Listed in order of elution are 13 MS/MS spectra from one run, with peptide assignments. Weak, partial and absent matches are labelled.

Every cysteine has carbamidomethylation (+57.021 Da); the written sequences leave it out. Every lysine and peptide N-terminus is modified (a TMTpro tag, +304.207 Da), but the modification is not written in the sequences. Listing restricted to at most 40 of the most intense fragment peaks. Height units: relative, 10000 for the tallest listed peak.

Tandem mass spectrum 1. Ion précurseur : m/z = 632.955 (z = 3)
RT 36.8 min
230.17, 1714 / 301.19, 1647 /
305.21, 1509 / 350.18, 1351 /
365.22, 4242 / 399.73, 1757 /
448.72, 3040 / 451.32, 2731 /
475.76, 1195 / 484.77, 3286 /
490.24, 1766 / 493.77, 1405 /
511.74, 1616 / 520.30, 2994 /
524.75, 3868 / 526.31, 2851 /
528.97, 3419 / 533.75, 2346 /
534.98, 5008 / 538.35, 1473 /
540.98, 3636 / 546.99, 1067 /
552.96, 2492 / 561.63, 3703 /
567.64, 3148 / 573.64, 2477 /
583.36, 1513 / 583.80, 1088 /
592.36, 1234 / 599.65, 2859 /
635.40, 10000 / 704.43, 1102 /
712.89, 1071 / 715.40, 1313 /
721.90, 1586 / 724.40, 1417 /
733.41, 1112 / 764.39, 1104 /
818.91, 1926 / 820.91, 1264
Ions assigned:
y1 +K	451.32
y2 +S	538.35
y3 +P	635.40
b3^2 +ARS(ph)	350.18
y4-H3PO4	704.43
b3-H3PO4^2	301.19
b4-H3PO4^2	365.22
b5-H3PO4^2	448.72
tag ion	305.21
Call: ARS(ph)QS(ph)TS(ph)PSK, 85%; or ARS(ph)QST(ph)S(ph)PSK, 5%; or ARS(ph)QS(ph)T(ph)SPSK, 5%
These differ only in where the modification sits.
Bond coverage: 4 of 9

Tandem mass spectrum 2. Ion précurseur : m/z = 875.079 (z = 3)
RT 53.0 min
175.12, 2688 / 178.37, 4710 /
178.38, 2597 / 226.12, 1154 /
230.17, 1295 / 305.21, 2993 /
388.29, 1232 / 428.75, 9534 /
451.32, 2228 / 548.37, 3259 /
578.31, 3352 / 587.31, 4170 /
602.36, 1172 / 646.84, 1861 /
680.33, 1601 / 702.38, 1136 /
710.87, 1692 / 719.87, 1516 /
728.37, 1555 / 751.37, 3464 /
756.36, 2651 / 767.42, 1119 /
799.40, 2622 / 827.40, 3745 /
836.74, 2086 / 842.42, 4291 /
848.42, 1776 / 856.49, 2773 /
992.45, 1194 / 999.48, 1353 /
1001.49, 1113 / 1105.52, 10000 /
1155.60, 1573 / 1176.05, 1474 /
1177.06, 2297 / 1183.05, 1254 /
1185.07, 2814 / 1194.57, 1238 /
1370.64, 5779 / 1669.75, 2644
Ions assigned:
y1 +R	175.12
y3^2 +FE	226.12
y5 +TQ	680.33
y6 +A	751.37
y9 +PQE	1105.52
y11 +HQ	1370.64
y14 +PSD	1669.75
b3-NH3	602.36
b6-H3PO4	856.49
b6-H3PO4^2	428.75
b9-H3PO4	1155.60
b9-H3PO4^2	578.31
b10-H3PO4^2	646.84
b11-H3PO4^2	710.87
prec-H3PO4^3	842.42
tag ion	305.21
Call: SARPGT(ph)PSDHQPQEATQFER, 90%
Bond coverage: 7 of 19 | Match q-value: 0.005

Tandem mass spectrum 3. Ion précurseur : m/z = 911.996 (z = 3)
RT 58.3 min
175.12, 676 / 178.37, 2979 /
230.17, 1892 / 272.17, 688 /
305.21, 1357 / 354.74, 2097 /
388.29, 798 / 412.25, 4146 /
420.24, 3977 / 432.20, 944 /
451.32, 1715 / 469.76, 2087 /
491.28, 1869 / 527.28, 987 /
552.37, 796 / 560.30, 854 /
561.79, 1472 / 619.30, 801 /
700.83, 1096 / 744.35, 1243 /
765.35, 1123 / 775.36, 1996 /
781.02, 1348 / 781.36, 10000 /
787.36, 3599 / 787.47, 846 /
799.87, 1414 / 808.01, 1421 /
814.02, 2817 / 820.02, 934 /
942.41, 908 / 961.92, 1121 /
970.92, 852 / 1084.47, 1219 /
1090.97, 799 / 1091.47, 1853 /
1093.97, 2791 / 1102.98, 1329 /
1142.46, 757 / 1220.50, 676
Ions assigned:
y1 +K	451.32
y2 +T	552.37
y3^2 +R	354.74
y4^2 +D	412.25
y5^2 +D	469.76
y6^2 +D	527.28
b1 +D	420.24
b2 +A	491.28
y7-H3PO4^2	561.79
y8-H3PO4^2	619.30
y9-H3PO4^2	700.83
y10-H3PO4^2	765.35
b3-H3PO4	560.30
tag ion	305.21
Call: DAS(ph)S(ph)DS(ph)EYDS(ph)DDDRTK, 98%
Bond coverage: 8 of 15

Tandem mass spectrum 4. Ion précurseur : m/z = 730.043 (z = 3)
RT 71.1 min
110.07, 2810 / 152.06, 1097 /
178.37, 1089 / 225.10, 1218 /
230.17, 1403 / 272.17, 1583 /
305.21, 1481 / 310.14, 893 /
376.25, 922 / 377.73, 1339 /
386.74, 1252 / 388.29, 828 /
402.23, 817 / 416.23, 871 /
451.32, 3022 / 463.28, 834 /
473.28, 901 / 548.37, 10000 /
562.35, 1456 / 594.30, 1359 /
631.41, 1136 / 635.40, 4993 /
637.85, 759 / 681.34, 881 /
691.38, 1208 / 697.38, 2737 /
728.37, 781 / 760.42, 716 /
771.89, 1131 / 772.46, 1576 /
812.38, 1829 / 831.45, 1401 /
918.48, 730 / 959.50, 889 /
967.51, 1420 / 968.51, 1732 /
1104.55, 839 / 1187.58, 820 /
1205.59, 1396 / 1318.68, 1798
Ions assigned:
y1 +K	451.32
y2 +P	548.37
y3 +S	635.40
y4 +H	772.46
y4^2	386.74
b1 +A	376.25
b2 +S	463.28
b3 +V	562.35
y4-H2O^2	377.73
b5-H3PO4	760.42
b6-H3PO4	831.45
b7-H3PO4	918.48
b9-H3PO4	1104.55
b10-H3PO4	1205.59
b11-H3PO4	1318.68
b12-H3PO4^2	728.37
b13-H3PO4^2	771.89
prec-H3PO4^3	697.38
internal-HS	225.10
imm. H	110.07
tag ion	305.21
Call: ASVES(ph)ASGETLHSPK, 90%; or ASVESAS(ph)GETLHSPK, 5%
These differ only in where the modification sits.
Bond coverage: 7 of 14 | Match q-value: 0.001

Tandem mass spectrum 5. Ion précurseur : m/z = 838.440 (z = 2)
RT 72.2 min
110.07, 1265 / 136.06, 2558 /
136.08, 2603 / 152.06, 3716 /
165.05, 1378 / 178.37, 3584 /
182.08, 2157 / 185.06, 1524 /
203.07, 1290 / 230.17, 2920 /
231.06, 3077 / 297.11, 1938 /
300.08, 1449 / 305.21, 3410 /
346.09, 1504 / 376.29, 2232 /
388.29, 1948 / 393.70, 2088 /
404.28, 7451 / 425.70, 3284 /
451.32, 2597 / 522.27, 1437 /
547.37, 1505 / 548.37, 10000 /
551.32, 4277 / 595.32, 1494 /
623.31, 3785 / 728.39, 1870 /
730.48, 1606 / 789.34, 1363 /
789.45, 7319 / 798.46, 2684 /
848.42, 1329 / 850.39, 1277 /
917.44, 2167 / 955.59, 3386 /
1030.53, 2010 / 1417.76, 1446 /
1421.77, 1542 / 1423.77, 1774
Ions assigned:
y1 +K	451.32
y2 +P	548.37
b2 +GC	522.27
b3 +T	623.31
b5 +PQ	848.42
y4-H3PO4	730.48
y6-H3PO4	955.59
b6-H3PO4	917.44
b7-H3PO4	1030.53
a3	595.32
prec-H3PO4^2	789.45
tag ion	305.21
Call: GCTPQS(ph)LPK, 99%
Bond coverage: 5 of 8 | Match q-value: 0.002

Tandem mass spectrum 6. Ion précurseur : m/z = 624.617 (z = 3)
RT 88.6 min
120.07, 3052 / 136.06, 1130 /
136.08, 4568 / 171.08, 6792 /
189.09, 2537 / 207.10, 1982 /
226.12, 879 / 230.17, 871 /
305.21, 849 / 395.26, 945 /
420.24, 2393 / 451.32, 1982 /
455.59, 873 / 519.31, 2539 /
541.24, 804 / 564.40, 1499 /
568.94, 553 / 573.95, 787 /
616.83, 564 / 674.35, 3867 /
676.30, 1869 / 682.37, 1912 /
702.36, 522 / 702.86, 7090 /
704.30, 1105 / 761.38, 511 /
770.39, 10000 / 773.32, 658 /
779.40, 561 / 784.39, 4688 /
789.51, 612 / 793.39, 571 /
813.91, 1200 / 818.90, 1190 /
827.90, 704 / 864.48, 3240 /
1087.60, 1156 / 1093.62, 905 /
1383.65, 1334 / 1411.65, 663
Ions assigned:
y1 +T	120.07
y2 +S	207.10
b1 +D	420.24
b2 +V	519.31
b3 +Y	682.37
y2-H2O	189.09
b5-H3PO4	864.48
b8-H3PO4^2	616.83
b9-H3PO4^2	674.35
b10-H3PO4^2	702.86
b11-H3PO4^2	784.39
b12-H3PO4^2	827.90
internal-PRDDG	541.24
internal-PRDDGY	704.30
imm. Y	136.08
tag ion	305.21
Call: DVYLS(ph)PRDDGYST, 75%

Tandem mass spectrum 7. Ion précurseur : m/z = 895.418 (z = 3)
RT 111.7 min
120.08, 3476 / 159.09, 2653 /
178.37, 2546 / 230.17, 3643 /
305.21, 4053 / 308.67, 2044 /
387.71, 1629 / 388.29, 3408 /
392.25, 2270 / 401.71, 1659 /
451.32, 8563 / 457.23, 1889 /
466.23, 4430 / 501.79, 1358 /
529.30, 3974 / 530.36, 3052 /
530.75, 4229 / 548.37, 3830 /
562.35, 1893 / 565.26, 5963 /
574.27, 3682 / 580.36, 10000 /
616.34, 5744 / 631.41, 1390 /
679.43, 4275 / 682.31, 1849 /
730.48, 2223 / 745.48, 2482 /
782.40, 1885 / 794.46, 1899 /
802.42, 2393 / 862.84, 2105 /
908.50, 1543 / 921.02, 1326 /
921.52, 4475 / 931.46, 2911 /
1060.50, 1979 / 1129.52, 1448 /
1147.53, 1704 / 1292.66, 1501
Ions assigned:
y1 +K	451.32
y2 +E	580.36
y3 +V	679.43
y4 +D	794.46
y5 +N	908.50
b1 +S	392.25
b2 +H	529.30
b3 +S	616.34
b3^2	308.67
b4 +W	802.42
b4^2	401.71
b5 +E	931.46
b5^2	466.23
b6 +E	1060.50
b6^2	530.75
b7 +S	1147.53
b7^2	574.27
y2-H2O	562.35
y9-H3PO4	1292.66
b5-H2O^2	457.23
b7-H2O	1129.52
b7-H2O^2	565.26
b9-H3PO4^2	682.31
imm. F	120.08
imm. W	159.09
tag ion	305.21
Call: SHSWEESFS(ph)LSDNDVEK, 85%; or SHSWEESFSLS(ph)DNDVEK, 10%
These differ only in where the modification sits.
Bond coverage: 12 of 16

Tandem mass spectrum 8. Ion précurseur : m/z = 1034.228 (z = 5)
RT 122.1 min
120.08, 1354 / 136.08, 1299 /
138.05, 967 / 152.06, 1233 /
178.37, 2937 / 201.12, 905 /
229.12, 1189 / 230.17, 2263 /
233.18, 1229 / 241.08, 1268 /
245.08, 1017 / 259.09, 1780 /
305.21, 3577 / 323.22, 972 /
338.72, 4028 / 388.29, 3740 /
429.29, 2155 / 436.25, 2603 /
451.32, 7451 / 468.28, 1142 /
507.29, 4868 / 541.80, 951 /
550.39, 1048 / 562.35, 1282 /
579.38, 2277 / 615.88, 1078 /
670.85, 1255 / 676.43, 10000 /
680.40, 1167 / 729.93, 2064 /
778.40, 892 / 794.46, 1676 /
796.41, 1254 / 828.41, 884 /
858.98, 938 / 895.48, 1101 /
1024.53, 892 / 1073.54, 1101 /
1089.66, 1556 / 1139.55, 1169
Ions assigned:
y1 +K	451.32
y2 +Q	579.38
y3 +P	676.43
y3^2	338.72
b1 +M	436.25
b2 +A	507.29
b6^2	615.88
b7^2 +E	680.40
b8^2 +V	729.93
b9^2 +E	794.46
b10^2 +E	858.98
y2-NH3	562.35
internal-EV-CO	201.12
internal-EV	229.12
internal-EE-H2O	241.08
internal-ED	245.08
internal-EE	259.09
tag ion	305.21
Call: MAPPPKEVEEDS(ph)EDEEMS(ph)EDEDDS(ph)S(ph)GEEEVVIPQK, 35%

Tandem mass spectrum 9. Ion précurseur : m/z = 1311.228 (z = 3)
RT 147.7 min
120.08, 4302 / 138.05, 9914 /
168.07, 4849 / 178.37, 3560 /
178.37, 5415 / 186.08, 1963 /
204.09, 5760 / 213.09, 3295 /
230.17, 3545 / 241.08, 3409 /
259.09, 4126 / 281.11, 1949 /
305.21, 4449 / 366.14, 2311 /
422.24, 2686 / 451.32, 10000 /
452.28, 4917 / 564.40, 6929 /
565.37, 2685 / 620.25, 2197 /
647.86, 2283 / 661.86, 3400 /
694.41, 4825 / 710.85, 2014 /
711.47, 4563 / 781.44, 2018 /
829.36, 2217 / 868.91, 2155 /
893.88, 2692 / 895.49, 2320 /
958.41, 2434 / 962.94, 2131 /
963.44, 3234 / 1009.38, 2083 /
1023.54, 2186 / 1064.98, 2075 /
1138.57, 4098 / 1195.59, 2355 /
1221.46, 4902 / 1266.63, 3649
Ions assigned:
y1 +K	451.32
y2 +N	565.37
tag ion	305.21
Call: DS(ph)DWVEELAVEEEDSQAEDSDEDSLCNK, 45%; or GYGHGQGSYSSYSNSYNSPGGGGGSDY(ph)SYDSK selected as M+1, 15%; or DSDWVEELAVEEEDSQAEDSDEDS(ph)LCNK, 5%

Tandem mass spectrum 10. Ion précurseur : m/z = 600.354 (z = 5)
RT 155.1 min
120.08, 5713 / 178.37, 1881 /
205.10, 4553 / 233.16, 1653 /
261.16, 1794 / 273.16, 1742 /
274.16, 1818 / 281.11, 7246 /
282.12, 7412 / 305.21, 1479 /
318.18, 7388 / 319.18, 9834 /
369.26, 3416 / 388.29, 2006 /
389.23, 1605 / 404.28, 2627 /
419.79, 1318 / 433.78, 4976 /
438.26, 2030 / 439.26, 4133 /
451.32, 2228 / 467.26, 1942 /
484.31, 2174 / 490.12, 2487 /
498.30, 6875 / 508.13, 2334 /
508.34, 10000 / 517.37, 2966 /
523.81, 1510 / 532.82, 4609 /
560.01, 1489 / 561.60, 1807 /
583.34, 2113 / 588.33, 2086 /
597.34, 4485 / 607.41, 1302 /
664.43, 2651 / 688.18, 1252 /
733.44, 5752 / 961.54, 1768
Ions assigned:
y1 +K	451.32
y2 +G	508.34
y3 +V	607.41
y4 +G	664.43
b1 +V	404.28
b2 +I	517.37
b4 +SE	733.44
tag ion	305.21
Call: VISELN(deam)GKNIEDVIAQGVGK selected as M+1, 60%; or VISELNGKN(deam)IEDVIAQGVGK selected as M+1, 25%

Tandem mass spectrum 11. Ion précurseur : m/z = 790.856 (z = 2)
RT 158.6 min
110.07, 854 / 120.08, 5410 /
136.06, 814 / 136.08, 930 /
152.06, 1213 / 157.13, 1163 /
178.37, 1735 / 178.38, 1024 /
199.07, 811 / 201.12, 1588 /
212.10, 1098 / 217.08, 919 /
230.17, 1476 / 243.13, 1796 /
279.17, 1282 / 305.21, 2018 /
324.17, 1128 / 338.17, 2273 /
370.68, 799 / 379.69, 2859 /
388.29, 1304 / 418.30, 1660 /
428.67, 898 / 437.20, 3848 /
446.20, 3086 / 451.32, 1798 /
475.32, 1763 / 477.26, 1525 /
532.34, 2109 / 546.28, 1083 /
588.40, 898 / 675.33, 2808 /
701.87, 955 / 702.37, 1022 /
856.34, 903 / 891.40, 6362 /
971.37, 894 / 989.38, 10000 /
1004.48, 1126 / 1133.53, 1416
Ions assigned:
y2 +LF	279.17
b2 +GD	477.26
b6	989.38
b3-H3PO4	546.28
b4-H3PO4	675.33
b5-H2O	856.34
b6-H3PO4	891.40
b6-H2O	971.37
b7-H3PO4	1004.48
b8-H3PO4	1133.53
internal-TD-H2O	199.07
internal-TD	217.08
internal-LE	243.13
imm. F	120.08
tag ion	305.21
Call: GDS(ph)ETDLEALF, 99%
Bond coverage: 3 of 10 | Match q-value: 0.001

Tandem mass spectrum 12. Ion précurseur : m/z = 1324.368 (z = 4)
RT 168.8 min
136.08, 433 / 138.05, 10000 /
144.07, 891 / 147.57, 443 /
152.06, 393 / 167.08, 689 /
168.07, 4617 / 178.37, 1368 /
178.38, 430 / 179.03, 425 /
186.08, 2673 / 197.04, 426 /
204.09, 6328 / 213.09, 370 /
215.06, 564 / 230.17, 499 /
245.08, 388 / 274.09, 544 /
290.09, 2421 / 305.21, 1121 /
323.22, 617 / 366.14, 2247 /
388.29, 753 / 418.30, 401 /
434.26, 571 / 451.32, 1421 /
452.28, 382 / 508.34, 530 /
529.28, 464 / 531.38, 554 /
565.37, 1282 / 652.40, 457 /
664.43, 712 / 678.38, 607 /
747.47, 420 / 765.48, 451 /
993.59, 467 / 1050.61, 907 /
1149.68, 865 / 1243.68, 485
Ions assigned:
y1 +K	451.32
y3 +SN	652.40
b1 +F	452.28
b2 +I	565.37
b3 +V	664.43
b4 +T	765.48
b6 +LD	993.59
b7 +G	1050.61
b8 +V	1149.68
b4-H2O	747.47
imm. Y	136.08
tag ion	305.21
Call: FIVTLDGVPS(ph)PPGYMSDQEEEMCFEGMKPVNQTS(ph)ASNK selected as M+2, 25%; or FIVTLDGVPS(ph)PPGYMSDQEEEMCFEGMKPVNQT(ph)SASNK selected as M+2, 15%
These differ only in where the modification sits.

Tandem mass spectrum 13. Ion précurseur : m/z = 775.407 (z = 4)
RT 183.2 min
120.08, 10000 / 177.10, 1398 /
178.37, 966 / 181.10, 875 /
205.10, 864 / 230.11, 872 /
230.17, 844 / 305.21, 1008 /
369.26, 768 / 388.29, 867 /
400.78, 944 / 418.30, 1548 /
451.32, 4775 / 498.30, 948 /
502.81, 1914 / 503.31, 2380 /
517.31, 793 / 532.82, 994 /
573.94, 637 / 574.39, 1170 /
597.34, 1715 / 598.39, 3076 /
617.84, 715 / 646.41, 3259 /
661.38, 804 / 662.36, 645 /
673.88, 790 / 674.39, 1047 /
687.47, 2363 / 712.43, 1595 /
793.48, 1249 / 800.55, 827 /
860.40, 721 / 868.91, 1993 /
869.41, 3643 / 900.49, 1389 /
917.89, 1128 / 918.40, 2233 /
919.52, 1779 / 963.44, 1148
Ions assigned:
y1 +K	451.32
y2 +F	598.39
y3 +N	712.43
y5 +GM	900.49
b1 +L	418.30
b3 +LD	646.41
b4 +F	793.48
b6-H3PO4	919.52
internal-FG-CO	177.10
internal-FG	205.10
internal-TQ	230.11
imm. F	120.08
tag ion	305.21
Call: LLDFGS(ph)LSNLQVTQPTVGMNFK selected as M+1, 30%; or LLDFGSLSN(deam)LQVT(ph)QPTVGMNFK, 30%; or LLDFGSLS(ph)NLQVTQPTVGMNFK selected as M+1, 10%; or LLDFGSLSNLQVT(ph)Q(deam)PTVGMNFK, 5%

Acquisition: The sample comes from Mus musculus. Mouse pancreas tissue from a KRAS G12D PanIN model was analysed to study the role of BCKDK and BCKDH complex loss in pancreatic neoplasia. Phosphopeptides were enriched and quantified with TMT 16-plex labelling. Pancreas ground under liquid nitrogen, lysed with SDC, S-trap tryptic digestion, TMTpro 16-plex labelling, Fe-NTA phosphopeptide enrichment, nanoLC Orbitrap Fusion Lumos with FAIMS, DDA hrMS2. Conditions of this sample: material: pancreas tissue; extract: phosphopeptide enrichment (Fe-NTA). Protease used: trypsin. The peptide ions were fragmented by HCD; the mass spectrometer was Orbitrap Fusion Lumos.